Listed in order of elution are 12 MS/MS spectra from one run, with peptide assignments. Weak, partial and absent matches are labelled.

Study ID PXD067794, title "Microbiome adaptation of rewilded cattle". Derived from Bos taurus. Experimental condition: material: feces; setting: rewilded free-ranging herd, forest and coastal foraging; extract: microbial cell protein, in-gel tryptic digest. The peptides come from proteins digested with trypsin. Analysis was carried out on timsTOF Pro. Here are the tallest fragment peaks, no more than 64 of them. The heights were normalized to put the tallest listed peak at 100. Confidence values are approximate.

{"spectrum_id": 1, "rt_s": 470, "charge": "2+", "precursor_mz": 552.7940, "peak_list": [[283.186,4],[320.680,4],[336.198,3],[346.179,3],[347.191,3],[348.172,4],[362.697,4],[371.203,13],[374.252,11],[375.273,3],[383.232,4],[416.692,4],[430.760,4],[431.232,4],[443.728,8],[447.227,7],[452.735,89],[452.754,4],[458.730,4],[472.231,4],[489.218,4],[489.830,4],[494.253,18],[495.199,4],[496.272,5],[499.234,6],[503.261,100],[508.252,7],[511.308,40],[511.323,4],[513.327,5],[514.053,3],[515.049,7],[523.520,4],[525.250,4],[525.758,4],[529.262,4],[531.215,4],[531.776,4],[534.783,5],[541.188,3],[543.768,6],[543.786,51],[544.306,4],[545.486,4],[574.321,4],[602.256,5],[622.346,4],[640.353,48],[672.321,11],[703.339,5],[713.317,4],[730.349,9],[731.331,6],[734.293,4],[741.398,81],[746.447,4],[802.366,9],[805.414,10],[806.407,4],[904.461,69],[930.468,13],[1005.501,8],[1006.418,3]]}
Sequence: VTYTEHAKR [0.99]
Elemental formula: C48H77N15O15 | Neutral mass: 1103.573 Da | Peptide ends: one end was not made by the enzyme
Peak assignments: 320.680 (y(5)^2); 346.179 (b(3)-H2O); 371.203 (y(6)^2); 374.252 (y(3)); 443.728 (y(7)-H2O^2); 447.227 (b(4)-H2O); 452.735 (y(7)^2); 494.253 (y(8)-H2O^2); 503.261 (y(8)^2); 511.308 (y(4)); 531.215 (internal-YTEH); 543.786 (p-H2O^2); 622.346 (y(5)-H2O); 640.353 (y(5)); 703.339 (a(6)); 713.317 (b(6)-H2O); 731.331 (b(6)); 741.398 (y(6)); 802.366 (b(7)); 904.461 (y(7)); 930.468 (b(8)); 1005.501 (y(8))

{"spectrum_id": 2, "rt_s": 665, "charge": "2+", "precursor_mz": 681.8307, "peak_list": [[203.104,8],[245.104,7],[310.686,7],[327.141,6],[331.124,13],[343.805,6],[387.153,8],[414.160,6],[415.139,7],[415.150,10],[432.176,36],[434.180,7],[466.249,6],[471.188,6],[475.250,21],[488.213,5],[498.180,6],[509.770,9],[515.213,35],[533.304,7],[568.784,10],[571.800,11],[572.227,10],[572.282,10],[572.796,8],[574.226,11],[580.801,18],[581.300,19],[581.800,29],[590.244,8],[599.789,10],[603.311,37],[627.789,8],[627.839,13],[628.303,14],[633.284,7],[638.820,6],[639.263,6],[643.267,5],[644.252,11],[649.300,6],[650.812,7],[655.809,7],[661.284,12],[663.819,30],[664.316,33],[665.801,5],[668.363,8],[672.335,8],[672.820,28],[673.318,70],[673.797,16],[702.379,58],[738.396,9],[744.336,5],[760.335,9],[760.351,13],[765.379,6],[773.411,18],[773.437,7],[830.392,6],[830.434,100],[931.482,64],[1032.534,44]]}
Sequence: SN[+0.9840]QTTGAVQDNVK [0.95]
Elemental formula: C54H91N17O24 | Neutral mass: 1361.647 Da
Peak assignments: 203.104 (internal-TT); 331.124 (b(3)); 414.160 (b(4)-H2O); 415.150 (b(4)-NH3); 432.176 (b(4)); 466.249 (y(9)^2); 475.250 (y(4)); 515.213 (b(5)-H2O); 571.800 (y(11)-H2O^2); 572.227 (b(6)-H2O); 572.282 (y(11)-NH3^2); 580.801 (y(11)^2); 581.300 (y(11)^2 M+1); 590.244 (b(6)); 603.311 (y(5)); 633.284 (a(7)); 643.267 (b(7)-H2O); 644.252 (b(7)-NH3); 661.284 (b(7)); 672.820 (p-H2O^2); 673.318 (p-NH3^2); 702.379 (y(6)); 760.351 (b(8)); 773.411 (y(7)); 830.434 (y(8)); 931.482 (y(9)); 1032.534 (y(10))

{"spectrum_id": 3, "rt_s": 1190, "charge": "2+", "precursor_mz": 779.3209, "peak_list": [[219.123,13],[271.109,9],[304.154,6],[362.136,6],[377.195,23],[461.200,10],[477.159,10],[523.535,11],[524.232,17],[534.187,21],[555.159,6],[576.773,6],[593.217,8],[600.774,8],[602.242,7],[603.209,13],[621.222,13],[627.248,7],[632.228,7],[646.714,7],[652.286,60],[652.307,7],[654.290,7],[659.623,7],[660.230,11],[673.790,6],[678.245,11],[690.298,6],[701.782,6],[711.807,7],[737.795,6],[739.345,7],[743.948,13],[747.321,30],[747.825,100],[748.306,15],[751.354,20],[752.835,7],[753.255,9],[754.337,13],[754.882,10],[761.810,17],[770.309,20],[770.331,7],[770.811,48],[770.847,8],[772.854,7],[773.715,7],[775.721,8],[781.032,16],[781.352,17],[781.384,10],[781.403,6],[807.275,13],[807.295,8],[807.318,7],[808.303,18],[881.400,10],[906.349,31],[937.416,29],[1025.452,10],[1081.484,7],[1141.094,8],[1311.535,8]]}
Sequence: M[+15.9949]VDDGSGEVQMW[+31.9898]R [0.50]; or M[+15.9949]VDDGSGEVQM[+31.9898]WR [0.40]
Neutral mass: 1556.627 Da
Peak assignments, taking the likeliest candidate: 362.136 (b(3)); 477.159 (b(4)); 524.232 (y(3)); 534.187 (b(5)); 603.209 (b(6)-H2O); 621.222 (b(6)); 652.286 (y(4)); 660.230 (b(7)-H2O); 678.245 (b(7)); 747.321 (p-CH4SO^2); 751.354 (y(5)); 770.309 (p-H2O^2); 770.811 (p-NH3^2); 807.275 (b(8)); 906.349 (b(9)); 937.416 (y(7)); 1081.484 (y(9)); 1311.535 (y(11))

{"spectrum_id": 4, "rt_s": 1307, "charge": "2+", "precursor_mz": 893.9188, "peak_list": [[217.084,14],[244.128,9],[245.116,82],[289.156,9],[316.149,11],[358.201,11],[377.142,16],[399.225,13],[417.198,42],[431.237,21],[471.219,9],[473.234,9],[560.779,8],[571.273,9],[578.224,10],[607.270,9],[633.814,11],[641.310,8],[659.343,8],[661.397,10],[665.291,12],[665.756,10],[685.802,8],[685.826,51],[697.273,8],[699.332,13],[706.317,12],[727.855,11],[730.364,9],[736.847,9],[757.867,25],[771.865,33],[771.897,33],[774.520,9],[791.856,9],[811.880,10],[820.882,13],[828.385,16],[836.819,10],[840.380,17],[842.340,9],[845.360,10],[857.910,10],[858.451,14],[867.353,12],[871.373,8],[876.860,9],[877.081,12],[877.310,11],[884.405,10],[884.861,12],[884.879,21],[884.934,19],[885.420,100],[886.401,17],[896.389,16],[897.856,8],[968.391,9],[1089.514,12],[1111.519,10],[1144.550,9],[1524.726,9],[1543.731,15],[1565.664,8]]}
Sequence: VSETPGQTEQKEDLPQ[+0.9840] [0.60]; or anything else [0.40]
Neutral mass: 1785.823 Da
Peak assignments: 245.116 (y(2)); 316.149 (b(3)); 358.201 (y(3)); 417.198 (b(4)); 571.273 (b(6)); 685.826 (y(12)^2); 699.332 (b(7)); 706.317 (b(13)-H2O^2); 730.364 (y(6)); 771.865 (b(14)^2); 791.856 (y(14)-H2O^2); 811.880 (b(15)-NH3^2); 885.420 (p-NH3^2); 1524.726 (b(14)-H2O)

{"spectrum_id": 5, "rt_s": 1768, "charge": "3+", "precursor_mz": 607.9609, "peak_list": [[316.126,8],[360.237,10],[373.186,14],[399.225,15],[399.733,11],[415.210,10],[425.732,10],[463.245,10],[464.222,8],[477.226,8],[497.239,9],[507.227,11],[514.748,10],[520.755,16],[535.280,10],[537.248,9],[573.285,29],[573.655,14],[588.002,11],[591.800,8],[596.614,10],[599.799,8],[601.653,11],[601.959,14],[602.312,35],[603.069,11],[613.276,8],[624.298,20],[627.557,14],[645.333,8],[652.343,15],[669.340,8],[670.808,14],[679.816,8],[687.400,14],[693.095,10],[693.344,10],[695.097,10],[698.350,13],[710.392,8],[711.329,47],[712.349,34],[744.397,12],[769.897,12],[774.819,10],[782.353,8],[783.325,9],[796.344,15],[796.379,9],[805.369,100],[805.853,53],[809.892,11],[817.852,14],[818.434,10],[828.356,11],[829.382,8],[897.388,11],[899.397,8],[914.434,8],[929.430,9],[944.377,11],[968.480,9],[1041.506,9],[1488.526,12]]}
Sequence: LVYREYTDASFSNQ[+0.9840]K [0.60]; or LVYREYTDASFSN[+0.9840]QK [0.20]; or anything else [0.20]
Neutral mass: 1820.861 Da
Peak assignments, taking the likeliest candidate: 463.245 (b(7)^2); 477.226 (y(4)); 520.755 (b(8)^2); 599.799 (b(10)^2); 601.959 (p-H2O^3); 624.298 (y(5)); 711.329 (y(6)); 782.353 (y(7)); 796.344 (y(13)-H2O^2); 805.369 (y(13)^2); 829.382 (b(14)-H2O^2); 897.388 (y(8))

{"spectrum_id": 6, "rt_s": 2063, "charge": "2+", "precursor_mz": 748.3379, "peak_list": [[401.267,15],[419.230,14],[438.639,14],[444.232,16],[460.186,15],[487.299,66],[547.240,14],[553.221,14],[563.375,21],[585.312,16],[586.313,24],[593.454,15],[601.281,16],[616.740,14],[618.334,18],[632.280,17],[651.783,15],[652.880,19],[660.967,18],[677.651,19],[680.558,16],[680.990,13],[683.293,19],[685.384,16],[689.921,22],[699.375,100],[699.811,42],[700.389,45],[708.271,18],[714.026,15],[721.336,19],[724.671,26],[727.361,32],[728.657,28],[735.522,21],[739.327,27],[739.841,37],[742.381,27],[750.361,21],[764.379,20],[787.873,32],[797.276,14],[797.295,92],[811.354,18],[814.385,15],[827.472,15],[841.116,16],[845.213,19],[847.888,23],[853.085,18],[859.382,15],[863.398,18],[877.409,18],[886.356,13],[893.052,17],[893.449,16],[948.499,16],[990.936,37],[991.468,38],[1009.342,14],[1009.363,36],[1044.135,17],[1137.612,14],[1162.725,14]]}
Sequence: PPQDDEDPDSPKR [0.30]; or anything else [0.70]
Neutral mass: 1494.661 Da
Peak assignments: 487.299 (y(4)); 553.221 (b(5)); 699.375 (y(6)); 699.811 (y(12)^2); 739.327 (p-H2O^2); 797.295 (b(7)); 1009.363 (b(9))

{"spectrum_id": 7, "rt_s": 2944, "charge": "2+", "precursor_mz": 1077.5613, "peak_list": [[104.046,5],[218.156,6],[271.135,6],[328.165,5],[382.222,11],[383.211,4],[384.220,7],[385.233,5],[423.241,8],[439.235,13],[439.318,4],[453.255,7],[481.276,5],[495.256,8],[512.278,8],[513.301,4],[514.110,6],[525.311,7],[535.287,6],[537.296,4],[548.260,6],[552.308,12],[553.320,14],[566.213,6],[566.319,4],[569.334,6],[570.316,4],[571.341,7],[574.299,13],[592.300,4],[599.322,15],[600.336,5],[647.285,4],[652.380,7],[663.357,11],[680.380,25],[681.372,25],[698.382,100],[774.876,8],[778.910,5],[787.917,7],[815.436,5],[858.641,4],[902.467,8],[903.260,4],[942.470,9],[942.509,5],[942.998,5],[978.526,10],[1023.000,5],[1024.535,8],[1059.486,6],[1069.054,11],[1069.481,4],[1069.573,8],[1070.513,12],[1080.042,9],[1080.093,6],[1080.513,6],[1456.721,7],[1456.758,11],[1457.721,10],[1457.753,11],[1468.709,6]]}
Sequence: AQALQSVPETQVSQLDNGLR [0.80]; or anything else [0.20]
Neutral mass: 2153.108 Da
Peak assignments: 271.135 (b(3)); 384.220 (b(4)); 495.256 (b(5)-NH3); 512.278 (b(5)); 574.299 (y(5)); 599.322 (b(6)); 680.380 (b(7)-H2O); 698.382 (b(7)); 815.436 (y(7)); 902.467 (y(8)); 942.509 (y(17)^2); 1069.054 (p-NH3^2); 1456.721 (y(13)); 1457.721 (y(13) M+1)

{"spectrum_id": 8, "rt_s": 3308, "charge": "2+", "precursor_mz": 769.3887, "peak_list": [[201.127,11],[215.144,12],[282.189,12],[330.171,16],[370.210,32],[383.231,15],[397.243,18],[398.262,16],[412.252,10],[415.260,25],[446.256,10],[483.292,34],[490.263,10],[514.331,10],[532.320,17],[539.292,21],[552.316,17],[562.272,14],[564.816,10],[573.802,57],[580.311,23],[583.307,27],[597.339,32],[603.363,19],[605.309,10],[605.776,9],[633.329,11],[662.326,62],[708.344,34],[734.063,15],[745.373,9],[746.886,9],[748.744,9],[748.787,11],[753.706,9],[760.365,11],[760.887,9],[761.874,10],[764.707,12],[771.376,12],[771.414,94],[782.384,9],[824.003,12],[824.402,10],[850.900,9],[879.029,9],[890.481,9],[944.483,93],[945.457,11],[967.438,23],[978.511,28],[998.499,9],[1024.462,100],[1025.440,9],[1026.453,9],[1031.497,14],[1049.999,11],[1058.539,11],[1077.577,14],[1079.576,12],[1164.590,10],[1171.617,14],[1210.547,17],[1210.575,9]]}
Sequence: TLLSVGGW[+15.9949]NFGSQR [0.70]; or anything else [0.30]
Neutral mass: 1536.763 Da
Peak assignments: 397.243 (b(4)-H2O); 415.260 (b(4)); 514.331 (b(5)); 562.272 (y(10)^2); 605.776 (y(11)^2); 662.326 (y(12)^2); 708.344 (y(6)); 760.887 (p-NH3^2); 944.483 (b(9)); 967.438 (y(8)); 1024.462 (y(9)); 1210.547 (y(11))

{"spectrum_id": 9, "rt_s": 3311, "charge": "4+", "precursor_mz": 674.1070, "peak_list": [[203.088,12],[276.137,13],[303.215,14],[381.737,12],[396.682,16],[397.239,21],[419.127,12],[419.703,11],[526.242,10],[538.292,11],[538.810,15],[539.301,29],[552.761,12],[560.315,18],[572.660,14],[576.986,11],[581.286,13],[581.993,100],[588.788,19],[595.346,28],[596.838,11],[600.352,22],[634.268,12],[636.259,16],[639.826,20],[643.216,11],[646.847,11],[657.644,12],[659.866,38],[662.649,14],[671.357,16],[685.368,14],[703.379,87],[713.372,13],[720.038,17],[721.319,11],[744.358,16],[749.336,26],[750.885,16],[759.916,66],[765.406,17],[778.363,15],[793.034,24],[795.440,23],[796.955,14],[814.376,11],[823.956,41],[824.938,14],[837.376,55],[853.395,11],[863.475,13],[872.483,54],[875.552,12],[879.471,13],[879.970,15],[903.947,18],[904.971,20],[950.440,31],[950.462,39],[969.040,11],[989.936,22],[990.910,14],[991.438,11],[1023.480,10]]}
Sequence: unidentified
Neutral mass: 2692.399 Da

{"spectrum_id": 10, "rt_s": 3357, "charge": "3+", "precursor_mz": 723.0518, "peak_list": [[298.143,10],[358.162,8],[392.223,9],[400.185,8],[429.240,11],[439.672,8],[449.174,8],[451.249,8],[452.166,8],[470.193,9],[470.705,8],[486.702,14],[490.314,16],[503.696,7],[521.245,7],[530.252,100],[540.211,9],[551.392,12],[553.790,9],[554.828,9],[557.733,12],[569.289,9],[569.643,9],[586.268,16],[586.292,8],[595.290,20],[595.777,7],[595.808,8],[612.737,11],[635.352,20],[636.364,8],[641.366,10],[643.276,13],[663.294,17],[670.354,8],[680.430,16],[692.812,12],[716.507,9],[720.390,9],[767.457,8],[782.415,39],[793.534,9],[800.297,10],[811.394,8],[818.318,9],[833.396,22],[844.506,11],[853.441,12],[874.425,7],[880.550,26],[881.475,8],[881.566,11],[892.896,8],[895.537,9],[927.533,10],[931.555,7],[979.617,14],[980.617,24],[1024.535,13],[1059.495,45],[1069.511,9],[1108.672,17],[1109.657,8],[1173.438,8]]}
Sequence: DTVIKPLLVEPEGIEREET [0.90]
Elemental formula: C95H159N23O34 | Neutral mass: 2166.134 Da | Peptide ends: one end was not made by the enzyme
Peak assignments: 298.143 (b(3)-H2O); 429.240 (b(4)); 490.314 (b(9)^2); 521.245 (y(9)-H2O^2); 530.252 (y(9)^2); 554.828 (b(10)^2); 586.268 (y(10)-NH3^2); 636.364 (b(6)-H2O); 663.294 (y(5)); 767.457 (b(7)); 833.396 (y(7)); 880.550 (b(8)); 979.617 (b(9)); 1024.535 (b(18)^2); 1059.495 (y(9)); 1108.672 (b(10))

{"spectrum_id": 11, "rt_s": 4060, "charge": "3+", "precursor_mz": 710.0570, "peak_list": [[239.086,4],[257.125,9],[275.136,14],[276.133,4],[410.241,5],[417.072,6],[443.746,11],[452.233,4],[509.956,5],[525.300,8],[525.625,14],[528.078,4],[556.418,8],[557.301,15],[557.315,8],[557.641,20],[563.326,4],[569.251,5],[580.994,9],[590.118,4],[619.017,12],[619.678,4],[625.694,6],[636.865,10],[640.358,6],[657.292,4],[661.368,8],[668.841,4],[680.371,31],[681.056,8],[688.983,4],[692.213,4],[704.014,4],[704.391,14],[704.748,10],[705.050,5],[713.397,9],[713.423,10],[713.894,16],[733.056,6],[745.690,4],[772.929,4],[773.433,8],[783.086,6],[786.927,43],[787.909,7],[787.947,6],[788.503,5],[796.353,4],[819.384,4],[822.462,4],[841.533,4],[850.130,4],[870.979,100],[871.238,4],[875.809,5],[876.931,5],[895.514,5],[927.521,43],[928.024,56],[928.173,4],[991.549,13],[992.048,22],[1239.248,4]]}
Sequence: IGYPKPALLHSTFFPALQGA [0.75]; or anything else [0.25]
Neutral mass: 2127.149 Da
Peak assignments: 257.125 (y(3)-H2O); 275.136 (y(3)); 410.241 (internal-PALQ); 713.397 (b(13)^2); 786.927 (b(14)^2); 870.979 (b(16)^2); 927.521 (b(17)^2); 928.024 (b(17)^2 M+1); 991.549 (b(18)^2); 992.048 (b(18)^2 M+1)

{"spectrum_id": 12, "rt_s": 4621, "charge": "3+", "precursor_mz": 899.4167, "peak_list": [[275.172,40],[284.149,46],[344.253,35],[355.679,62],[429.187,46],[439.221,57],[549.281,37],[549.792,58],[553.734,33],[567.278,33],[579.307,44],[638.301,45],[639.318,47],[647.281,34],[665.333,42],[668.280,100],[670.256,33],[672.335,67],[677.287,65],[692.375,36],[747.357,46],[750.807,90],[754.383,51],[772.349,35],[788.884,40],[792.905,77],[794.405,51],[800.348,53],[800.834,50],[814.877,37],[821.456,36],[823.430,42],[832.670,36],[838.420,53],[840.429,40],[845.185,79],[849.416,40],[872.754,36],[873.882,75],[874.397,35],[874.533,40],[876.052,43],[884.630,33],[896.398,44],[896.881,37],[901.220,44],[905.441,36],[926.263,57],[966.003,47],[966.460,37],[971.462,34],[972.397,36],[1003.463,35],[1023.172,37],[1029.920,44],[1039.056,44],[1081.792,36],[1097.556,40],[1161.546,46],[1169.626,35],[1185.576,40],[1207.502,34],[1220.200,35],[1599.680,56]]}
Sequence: unidentified
Neutral mass: 2695.228 Da